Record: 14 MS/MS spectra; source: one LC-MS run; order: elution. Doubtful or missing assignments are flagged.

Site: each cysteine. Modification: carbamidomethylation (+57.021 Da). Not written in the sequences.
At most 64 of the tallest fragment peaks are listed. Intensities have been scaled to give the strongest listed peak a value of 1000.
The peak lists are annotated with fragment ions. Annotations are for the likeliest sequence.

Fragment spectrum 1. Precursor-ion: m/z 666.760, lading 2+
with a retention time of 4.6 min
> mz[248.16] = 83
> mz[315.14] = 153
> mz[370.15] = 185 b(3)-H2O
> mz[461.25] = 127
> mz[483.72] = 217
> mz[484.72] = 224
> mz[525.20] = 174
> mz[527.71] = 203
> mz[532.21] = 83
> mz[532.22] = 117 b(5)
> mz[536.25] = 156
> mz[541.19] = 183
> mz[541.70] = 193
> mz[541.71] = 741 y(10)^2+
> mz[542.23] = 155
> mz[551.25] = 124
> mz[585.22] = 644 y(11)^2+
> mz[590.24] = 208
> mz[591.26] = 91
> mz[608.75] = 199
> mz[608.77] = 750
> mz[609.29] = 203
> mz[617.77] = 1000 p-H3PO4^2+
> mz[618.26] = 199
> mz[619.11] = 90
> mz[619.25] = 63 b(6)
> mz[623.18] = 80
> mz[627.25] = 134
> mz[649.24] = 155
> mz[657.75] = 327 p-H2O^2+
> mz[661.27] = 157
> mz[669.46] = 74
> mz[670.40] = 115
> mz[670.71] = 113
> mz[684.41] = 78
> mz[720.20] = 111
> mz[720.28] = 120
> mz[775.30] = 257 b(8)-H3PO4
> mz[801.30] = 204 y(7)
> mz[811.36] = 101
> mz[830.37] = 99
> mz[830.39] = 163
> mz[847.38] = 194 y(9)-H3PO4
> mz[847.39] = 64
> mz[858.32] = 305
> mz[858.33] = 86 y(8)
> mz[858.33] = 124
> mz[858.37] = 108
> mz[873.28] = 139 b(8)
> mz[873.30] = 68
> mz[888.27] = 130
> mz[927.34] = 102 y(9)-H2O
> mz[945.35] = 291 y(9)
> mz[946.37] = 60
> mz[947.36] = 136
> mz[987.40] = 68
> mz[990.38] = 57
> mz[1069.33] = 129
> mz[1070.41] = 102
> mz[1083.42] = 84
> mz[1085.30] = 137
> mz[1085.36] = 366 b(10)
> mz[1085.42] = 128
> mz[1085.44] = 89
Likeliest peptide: YSHSGSSS(ph)PDTK
Conf.: likely, 70%
Runners-up: YSHSGSS(ph)SPDTK (long shot, 25%)
Positional isomers that this scan does not fully resolve.
Protein match: Serine/arginine repetitive matrix protein 2 (SRRM2, Q9UQ35)

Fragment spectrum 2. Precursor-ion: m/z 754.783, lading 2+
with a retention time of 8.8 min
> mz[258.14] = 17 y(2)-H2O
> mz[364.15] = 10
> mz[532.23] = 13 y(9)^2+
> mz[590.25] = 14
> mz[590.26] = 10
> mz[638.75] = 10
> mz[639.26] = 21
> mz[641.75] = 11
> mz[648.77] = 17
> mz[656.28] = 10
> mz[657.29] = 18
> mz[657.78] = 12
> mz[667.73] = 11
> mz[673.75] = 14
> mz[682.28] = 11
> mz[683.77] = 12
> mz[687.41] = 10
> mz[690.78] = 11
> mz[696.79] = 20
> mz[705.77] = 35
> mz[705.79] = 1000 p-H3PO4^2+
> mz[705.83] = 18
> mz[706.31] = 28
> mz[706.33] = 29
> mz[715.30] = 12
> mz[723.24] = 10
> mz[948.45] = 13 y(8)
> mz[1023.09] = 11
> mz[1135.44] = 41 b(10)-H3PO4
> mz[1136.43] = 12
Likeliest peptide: YS(ph)DDGNRETDEK
Conf.: very likely, 90%
Theoretical neutral mass: 1507.5464 Da
Cleavages seen: 2 of 11
Protein match: RAB11-binding protein RELCH (RELCH, Q9P260)

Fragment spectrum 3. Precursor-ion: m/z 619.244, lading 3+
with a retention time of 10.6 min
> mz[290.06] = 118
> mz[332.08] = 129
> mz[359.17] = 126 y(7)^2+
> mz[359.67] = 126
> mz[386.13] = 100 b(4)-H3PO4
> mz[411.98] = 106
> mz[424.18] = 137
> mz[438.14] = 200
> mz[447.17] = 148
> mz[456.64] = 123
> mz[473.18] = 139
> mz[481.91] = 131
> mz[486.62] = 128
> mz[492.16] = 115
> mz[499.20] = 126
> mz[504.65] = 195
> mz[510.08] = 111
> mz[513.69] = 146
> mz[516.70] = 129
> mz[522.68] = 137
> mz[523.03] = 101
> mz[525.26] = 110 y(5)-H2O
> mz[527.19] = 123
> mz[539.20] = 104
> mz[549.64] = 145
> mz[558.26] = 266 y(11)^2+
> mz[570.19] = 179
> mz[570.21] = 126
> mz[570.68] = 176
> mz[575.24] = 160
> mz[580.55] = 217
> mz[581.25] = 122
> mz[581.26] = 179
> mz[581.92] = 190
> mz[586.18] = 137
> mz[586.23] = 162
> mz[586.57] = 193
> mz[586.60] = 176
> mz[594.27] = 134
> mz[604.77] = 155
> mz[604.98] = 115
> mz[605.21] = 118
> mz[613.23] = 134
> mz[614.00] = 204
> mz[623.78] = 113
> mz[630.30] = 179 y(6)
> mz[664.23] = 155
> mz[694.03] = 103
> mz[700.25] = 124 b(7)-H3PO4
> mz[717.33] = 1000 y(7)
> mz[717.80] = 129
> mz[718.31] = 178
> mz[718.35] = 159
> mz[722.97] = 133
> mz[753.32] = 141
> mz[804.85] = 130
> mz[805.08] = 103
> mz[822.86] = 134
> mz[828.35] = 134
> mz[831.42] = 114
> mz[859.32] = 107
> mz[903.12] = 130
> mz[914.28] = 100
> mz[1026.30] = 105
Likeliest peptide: NSS(ph)DQEGNNISSSSGHR
Conf.: toss-up, 45%
Runners-up: NS(ph)SDQEGNNISSSSGHR (toss-up, 45%)
Positional isomers that this scan does not fully resolve.
Protein match: MAX gene-associated protein (MGA, Q8IWI9)

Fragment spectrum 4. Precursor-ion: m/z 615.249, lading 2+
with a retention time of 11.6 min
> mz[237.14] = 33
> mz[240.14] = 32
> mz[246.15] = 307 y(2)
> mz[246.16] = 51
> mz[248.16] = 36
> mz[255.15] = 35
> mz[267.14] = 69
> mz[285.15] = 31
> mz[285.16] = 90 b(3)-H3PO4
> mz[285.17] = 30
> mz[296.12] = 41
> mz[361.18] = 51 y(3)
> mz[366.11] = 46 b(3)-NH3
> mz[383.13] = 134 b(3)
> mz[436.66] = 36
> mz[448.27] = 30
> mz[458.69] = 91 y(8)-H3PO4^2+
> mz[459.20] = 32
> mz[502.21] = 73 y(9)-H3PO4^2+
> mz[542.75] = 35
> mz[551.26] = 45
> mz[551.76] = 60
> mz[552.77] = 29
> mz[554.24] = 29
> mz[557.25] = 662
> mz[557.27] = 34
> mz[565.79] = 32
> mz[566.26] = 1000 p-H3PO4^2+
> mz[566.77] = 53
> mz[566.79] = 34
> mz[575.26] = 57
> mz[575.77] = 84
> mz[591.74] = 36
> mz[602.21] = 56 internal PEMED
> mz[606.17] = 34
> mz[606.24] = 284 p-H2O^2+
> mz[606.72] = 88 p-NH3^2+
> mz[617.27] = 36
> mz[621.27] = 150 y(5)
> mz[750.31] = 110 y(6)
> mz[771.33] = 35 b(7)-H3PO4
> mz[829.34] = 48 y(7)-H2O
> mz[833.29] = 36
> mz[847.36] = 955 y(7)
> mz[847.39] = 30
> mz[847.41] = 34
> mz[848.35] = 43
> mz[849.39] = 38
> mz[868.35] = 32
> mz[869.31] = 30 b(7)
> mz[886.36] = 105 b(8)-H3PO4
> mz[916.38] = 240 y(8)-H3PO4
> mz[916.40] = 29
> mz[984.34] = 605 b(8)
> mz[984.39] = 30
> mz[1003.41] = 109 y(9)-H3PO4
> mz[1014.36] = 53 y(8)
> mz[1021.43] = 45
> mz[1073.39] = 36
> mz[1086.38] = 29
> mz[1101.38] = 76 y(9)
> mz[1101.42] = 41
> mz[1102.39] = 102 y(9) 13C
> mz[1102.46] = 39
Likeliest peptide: KSS(ph)PEMEDAR
Conf.: near certain, 99%
Theoretical neutral mass: 1228.4795 Da
Cleavages seen: 7 of 9
Protein match: Msx2-interacting protein (SPEN, Q96T58)

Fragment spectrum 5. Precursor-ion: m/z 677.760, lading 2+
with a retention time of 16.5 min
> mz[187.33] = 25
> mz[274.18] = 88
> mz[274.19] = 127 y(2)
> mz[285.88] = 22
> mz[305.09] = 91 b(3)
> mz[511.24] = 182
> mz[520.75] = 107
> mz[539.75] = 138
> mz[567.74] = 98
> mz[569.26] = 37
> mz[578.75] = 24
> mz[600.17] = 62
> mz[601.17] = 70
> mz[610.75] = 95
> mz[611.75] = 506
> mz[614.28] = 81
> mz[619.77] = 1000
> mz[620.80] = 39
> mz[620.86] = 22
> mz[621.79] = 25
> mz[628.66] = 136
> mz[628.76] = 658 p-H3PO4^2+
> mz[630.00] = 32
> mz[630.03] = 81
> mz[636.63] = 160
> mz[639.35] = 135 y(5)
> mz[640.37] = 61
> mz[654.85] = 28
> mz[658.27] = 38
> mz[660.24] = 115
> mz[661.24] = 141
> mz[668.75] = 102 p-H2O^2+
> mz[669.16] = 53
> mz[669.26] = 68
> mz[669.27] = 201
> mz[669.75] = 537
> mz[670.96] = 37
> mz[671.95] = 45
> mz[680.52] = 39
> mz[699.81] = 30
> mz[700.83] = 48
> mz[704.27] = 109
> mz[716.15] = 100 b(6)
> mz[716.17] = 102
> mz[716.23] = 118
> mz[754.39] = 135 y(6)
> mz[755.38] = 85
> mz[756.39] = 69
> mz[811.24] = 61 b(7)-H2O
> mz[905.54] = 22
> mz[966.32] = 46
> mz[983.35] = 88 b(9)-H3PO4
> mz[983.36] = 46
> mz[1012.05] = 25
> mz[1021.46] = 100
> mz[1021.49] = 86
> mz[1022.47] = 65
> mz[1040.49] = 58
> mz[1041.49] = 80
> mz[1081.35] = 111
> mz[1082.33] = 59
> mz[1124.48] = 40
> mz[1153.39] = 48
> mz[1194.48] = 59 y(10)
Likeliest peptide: CGSS(ph)EDLHDVR
Conf.: very likely, 90%
Runners-up: CGS(ph)SEDLHDVR (long shot, 10%)
Positional isomers that this scan does not fully resolve.
Theoretical neutral mass: 1353.5020 Da
Cleavages seen: 5 of 10
Protein match: Isoform 2 of Hepatoma-derived growth factor-related protein 2 (HDGFL2, Q7Z4V5-2)

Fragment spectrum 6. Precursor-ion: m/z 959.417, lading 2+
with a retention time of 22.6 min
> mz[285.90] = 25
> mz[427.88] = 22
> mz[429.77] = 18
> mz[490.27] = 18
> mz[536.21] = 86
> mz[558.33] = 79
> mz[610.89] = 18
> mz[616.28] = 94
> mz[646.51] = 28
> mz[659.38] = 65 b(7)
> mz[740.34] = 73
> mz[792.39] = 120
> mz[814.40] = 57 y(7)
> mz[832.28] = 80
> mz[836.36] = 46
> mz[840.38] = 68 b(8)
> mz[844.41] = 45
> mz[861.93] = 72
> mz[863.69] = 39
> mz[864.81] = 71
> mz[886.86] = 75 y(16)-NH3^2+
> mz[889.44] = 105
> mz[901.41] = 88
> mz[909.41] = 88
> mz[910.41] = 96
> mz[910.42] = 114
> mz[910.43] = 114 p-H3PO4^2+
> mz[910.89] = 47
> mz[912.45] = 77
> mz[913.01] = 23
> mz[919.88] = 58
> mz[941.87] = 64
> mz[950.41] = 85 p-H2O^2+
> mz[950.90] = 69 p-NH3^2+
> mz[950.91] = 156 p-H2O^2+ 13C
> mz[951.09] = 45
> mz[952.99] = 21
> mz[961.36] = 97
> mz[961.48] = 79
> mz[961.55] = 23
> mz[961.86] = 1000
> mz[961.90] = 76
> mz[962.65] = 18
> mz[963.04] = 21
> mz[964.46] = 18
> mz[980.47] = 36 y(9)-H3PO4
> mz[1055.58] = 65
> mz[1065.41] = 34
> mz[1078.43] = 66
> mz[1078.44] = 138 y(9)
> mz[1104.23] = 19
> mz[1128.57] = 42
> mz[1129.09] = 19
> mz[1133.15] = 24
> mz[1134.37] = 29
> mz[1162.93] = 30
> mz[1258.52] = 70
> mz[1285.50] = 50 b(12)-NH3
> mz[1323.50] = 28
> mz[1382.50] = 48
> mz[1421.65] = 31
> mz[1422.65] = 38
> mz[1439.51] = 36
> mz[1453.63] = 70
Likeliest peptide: KGSLSSVT(ph)PS(ph)PTPENEK
Conf.: toss-up, 50%
Runners-up: KGSLSSVT(ph)PSPT(ph)PENEK (long shot, 5%); another sequence or form (toss-up, 45%)
Positional isomers that this scan does not fully resolve.

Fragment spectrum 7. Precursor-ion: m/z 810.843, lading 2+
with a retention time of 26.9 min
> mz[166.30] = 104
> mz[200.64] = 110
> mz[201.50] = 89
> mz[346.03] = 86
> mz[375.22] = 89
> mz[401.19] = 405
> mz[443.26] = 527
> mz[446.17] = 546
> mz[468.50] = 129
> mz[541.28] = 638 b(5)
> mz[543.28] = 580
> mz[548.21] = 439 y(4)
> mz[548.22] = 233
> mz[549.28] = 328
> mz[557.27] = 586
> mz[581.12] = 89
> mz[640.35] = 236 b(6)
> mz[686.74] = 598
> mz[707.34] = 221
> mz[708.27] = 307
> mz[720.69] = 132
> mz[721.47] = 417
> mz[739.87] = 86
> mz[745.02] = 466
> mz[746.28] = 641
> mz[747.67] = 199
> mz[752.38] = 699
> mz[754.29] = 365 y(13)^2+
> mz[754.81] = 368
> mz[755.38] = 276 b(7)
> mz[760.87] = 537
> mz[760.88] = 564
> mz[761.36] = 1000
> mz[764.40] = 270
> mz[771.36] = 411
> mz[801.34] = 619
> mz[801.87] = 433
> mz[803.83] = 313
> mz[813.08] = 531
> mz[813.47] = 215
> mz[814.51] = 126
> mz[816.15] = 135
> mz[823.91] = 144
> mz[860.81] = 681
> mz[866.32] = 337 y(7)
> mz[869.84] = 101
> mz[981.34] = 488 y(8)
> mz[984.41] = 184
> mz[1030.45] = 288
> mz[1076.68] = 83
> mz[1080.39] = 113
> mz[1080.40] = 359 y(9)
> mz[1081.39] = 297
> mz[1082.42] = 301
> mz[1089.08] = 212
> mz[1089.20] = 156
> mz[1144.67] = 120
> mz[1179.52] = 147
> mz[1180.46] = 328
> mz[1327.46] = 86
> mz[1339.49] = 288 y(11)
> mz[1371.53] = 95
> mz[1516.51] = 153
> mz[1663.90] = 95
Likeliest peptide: LPACVVDCGTGY(ph)TK
Conf.: very likely, 90%
Theoretical neutral mass: 1619.6725 Da
Cleavages seen: 6 of 13
Protein match: Actin-related protein 3 (ACTR3, P61158)

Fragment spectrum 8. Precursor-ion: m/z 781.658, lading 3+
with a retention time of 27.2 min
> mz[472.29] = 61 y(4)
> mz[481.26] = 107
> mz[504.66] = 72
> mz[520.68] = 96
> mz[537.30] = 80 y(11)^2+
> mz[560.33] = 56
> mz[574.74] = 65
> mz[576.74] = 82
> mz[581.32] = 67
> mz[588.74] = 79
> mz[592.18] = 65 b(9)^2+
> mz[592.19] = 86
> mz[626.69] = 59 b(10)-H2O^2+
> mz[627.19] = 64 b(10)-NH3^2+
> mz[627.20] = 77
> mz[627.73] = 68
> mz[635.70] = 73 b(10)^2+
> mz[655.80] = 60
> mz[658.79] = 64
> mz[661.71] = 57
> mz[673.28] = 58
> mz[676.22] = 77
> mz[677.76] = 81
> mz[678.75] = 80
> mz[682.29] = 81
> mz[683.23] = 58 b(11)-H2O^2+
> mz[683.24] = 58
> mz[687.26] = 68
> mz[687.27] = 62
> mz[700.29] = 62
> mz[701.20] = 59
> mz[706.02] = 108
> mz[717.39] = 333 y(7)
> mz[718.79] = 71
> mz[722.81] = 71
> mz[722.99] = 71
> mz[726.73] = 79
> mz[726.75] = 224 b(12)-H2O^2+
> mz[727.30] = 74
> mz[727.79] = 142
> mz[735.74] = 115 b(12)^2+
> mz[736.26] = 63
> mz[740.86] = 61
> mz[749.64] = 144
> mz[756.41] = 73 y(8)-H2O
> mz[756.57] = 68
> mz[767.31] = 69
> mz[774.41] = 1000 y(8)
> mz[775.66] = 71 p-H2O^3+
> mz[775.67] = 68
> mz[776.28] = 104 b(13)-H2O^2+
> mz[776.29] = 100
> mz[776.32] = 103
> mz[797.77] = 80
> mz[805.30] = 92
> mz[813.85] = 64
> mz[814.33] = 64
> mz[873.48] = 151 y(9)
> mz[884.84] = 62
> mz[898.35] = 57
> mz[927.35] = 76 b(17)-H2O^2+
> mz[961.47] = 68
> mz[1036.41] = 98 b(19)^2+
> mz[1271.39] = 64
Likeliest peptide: RTSS(ph)TCS(ph)NESLSVGGTSVTPR
Conf.: long shot, 15%
Runners-up: RTS(ph)STCS(ph)NESLSVGGTSVTPR (long shot, 10%); RTS(ph)S(ph)TCSNESLSVGGTSVTPR (long shot, 10%); RTSST(ph)CS(ph)NESLSVGGTSVTPR (long shot, 5%); another sequence or form (toss-up, 60%)
Positional isomers that this scan does not fully resolve.

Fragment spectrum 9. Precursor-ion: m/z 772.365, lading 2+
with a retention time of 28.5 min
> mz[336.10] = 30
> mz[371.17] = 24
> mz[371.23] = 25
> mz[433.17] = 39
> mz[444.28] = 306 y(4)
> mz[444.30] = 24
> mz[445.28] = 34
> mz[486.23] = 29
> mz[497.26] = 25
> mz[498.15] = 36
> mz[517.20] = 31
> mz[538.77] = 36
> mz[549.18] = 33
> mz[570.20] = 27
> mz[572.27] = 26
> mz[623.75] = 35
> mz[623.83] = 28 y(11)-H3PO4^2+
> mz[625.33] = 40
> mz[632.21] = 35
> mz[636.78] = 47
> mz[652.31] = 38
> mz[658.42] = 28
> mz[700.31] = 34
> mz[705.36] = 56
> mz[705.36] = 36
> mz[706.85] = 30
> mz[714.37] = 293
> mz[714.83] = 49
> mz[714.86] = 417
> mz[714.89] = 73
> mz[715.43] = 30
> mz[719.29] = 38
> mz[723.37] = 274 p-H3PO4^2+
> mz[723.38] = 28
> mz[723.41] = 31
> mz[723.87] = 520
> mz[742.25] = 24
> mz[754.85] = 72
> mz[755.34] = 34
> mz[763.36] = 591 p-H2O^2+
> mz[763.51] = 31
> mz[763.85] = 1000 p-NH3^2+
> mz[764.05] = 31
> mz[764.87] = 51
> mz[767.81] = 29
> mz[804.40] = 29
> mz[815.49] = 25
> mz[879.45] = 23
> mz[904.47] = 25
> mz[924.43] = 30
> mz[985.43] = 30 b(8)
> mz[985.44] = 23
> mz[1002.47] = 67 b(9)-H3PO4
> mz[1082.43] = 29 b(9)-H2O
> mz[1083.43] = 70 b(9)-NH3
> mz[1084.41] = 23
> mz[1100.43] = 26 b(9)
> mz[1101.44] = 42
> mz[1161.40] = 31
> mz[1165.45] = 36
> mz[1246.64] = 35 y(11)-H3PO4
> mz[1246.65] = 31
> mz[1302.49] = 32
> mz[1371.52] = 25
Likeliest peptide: QAS(ph)FTDVRDPSLK
Conf.: likely, 65%
Runners-up: QASFT(ph)DVRDPSLK (long shot, 25%)
Positional isomers that this scan does not fully resolve.
Protein match: Intermembrane lipid transfer protein VPS13A (VPS13A, Q96RL7)

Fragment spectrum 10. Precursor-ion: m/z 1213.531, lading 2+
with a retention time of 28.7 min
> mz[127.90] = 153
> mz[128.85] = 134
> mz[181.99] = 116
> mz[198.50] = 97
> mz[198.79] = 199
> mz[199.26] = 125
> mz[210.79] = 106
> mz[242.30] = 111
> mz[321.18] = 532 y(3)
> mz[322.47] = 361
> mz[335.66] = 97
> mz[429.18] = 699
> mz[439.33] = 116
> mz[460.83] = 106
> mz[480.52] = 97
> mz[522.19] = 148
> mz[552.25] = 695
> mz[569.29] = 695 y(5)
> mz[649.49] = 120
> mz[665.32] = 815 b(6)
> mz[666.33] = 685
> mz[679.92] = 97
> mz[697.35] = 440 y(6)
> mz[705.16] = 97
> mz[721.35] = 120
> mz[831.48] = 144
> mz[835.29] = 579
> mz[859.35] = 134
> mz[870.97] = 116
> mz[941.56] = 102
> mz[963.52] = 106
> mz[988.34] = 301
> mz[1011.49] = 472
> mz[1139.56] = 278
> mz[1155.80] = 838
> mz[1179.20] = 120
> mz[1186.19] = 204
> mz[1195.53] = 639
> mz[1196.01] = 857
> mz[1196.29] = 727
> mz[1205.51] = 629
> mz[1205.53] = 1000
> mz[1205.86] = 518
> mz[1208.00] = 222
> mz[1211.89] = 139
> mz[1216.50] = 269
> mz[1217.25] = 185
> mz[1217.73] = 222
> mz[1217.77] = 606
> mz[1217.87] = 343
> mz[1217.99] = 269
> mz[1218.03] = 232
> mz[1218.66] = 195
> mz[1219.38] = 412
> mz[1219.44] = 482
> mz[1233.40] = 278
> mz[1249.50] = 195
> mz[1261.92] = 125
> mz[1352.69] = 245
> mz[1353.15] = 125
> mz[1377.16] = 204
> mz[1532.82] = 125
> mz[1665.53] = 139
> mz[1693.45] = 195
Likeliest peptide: HGDEIITSTTSNY(ph)ETQTFSSK
Conf.: toss-up, 45%
Runners-up: another sequence or form (toss-up, 55%)

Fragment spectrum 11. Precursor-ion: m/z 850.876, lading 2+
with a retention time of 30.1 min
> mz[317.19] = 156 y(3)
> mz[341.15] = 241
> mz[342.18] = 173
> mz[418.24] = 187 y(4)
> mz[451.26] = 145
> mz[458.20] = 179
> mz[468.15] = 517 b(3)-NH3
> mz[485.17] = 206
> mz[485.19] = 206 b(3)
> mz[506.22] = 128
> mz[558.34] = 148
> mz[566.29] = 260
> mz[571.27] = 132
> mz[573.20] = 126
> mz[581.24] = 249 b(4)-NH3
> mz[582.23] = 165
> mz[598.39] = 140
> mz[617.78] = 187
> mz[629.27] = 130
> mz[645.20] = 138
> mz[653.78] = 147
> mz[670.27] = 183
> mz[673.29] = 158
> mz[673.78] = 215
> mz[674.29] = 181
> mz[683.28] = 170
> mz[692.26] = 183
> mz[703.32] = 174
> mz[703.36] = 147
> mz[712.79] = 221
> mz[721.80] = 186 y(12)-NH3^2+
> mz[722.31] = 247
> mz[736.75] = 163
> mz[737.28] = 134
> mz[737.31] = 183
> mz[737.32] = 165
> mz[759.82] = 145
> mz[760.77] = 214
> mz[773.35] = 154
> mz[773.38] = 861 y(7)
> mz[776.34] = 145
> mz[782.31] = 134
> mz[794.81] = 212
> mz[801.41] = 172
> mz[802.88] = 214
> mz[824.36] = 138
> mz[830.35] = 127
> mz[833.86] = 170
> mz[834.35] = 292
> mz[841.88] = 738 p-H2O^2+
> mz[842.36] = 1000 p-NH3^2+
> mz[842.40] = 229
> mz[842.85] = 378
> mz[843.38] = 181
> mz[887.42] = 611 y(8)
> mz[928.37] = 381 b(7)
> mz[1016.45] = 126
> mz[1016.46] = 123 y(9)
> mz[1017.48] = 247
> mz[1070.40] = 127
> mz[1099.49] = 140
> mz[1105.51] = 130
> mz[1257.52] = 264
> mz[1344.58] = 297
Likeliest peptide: QIY(ph)LSENPEETAAR
Conf.: very likely, 85%
Runners-up: another sequence or form (long shot, 15%)
Theoretical neutral mass: 1699.7454 Da
Cleavages seen: 6 of 13
Protein match: DCC-interacting protein 13-alpha (APPL1, Q9UKG1)

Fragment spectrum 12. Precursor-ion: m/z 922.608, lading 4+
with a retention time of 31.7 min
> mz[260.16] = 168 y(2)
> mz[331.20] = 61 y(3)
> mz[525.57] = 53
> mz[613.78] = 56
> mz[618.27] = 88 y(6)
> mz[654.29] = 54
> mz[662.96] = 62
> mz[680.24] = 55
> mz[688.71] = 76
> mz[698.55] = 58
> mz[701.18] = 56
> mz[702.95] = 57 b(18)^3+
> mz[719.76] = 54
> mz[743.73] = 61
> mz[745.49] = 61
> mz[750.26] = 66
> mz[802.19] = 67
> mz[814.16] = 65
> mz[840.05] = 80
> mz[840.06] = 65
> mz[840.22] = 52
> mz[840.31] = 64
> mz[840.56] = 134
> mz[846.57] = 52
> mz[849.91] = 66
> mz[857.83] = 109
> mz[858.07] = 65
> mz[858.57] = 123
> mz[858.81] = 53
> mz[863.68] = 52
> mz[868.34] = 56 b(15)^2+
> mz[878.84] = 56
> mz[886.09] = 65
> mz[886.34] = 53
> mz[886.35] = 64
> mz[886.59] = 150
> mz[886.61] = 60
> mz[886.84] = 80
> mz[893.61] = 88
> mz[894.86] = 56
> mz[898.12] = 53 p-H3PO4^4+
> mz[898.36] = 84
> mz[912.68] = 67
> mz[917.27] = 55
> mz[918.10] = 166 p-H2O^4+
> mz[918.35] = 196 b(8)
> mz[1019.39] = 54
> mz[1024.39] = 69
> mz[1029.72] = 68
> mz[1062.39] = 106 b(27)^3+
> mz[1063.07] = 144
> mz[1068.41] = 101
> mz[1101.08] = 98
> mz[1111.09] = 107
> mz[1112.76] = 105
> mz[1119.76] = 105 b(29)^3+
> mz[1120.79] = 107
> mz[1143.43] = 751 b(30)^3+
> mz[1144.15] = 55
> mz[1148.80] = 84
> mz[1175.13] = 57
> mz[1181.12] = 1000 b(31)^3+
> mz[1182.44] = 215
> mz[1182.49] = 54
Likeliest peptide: TRDDGDEEGLLTHS(ph)EEELEHS(ph)QDTDADDGALQ
Conf.: long shot, 30%
Runners-up: TRDDGDEEGLLT(ph)HSEEELEHS(ph)QDTDADDGALQ (long shot, 25%); TRDDGDEEGLLTHS(ph)EEELEHSQDT(ph)DADDGALQ (long shot, 10%); TRDDGDEEGLLT(ph)HSEEELEHSQDT(ph)DADDGALQ (long shot, 10%); another sequence or form (long shot, 25%)
Positional isomers that this scan does not fully resolve.

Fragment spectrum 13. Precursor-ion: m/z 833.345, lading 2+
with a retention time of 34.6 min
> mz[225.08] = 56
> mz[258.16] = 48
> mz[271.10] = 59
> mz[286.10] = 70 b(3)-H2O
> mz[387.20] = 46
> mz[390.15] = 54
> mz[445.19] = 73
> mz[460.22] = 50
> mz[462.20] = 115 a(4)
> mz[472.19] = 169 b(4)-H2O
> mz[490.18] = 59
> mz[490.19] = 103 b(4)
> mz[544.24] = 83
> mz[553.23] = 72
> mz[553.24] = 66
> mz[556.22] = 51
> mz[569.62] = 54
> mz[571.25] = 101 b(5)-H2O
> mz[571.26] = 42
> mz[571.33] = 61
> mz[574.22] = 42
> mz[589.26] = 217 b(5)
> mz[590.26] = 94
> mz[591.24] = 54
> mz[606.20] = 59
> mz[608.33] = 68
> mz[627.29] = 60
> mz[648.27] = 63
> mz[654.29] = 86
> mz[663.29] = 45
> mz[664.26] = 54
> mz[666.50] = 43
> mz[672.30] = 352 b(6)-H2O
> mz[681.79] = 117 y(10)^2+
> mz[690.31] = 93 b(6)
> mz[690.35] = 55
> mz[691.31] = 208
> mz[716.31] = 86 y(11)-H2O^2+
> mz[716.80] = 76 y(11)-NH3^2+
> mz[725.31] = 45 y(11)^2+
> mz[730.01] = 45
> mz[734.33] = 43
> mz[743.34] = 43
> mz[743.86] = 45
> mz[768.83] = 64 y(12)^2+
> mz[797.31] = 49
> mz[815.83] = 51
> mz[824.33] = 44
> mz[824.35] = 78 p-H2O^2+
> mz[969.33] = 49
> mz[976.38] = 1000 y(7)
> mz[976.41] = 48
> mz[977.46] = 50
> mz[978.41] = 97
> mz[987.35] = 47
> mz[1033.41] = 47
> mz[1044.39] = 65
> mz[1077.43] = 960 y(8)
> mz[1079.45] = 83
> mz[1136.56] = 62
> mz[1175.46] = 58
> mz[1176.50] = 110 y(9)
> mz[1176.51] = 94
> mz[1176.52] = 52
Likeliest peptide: ESSWVTPESCLY(ph)K
Conf.: very likely, 95%
Theoretical neutral mass: 1664.6793 Da
Cleavages seen: 6 of 12
Protein match: Ras GTPase-activating-like protein IQGAP2 (IQGAP2, Q13576)

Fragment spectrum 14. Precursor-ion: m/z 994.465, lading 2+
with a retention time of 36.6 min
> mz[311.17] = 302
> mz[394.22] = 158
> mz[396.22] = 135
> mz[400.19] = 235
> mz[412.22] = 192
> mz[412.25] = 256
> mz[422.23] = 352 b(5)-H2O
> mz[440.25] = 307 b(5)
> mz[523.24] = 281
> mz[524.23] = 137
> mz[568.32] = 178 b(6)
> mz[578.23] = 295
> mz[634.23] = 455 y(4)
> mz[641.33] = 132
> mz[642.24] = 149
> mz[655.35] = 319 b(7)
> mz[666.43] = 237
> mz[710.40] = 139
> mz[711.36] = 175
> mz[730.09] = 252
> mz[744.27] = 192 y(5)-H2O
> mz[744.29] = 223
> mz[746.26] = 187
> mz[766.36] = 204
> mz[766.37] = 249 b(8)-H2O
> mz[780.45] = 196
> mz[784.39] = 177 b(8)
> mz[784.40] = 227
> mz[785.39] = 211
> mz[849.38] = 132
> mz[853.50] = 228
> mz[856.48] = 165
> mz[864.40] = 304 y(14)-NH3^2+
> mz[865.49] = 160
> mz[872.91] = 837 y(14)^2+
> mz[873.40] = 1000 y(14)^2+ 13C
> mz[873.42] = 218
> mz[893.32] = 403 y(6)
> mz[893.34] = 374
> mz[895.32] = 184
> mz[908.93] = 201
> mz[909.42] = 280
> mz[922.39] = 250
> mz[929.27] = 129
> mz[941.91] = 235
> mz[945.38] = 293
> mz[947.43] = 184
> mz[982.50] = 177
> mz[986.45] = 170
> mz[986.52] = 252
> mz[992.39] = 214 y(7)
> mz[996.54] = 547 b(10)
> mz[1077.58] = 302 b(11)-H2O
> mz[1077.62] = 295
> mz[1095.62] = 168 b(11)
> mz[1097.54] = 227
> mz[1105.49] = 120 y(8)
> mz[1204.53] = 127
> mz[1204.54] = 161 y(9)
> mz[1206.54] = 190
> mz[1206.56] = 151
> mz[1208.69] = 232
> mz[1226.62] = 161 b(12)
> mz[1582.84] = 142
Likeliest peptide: ATAPVQSEVLVMQSEY(ph)R
Conf.: very likely, 95%
Theoretical neutral mass: 1986.9122 Da
Cleavages seen: 10 of 16
Protein match: Msx2-interacting protein (SPEN, Q96T58)

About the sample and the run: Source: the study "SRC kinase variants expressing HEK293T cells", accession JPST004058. Species of origin: Homo sapiens. The sample: strain: HEK293T; material: cell lysate; extract: TiO2 phosphopeptide enrichment. Protease for the digest: trypsin.